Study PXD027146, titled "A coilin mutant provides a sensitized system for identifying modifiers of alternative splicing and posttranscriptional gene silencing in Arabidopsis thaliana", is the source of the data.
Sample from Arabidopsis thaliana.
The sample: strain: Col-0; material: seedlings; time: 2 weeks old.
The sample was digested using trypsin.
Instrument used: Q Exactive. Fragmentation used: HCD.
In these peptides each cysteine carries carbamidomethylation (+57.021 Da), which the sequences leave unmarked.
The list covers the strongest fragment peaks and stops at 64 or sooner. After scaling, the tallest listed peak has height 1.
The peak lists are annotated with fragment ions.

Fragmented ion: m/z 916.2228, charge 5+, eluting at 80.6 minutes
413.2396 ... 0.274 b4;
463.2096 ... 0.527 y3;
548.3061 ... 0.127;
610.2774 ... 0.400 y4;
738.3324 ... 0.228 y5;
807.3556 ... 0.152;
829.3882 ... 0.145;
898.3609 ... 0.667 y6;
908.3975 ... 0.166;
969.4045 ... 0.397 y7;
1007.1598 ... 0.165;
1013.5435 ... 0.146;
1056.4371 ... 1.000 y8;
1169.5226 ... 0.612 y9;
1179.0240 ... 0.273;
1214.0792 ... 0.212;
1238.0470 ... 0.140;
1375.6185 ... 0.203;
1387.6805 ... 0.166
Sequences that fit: {"GIELYCAPTADGSKEWQSSMLHIAIEGGCFVLSACQFCQR": 0.60, "anything else": 0.40}
Observed mass: 4576.078 Da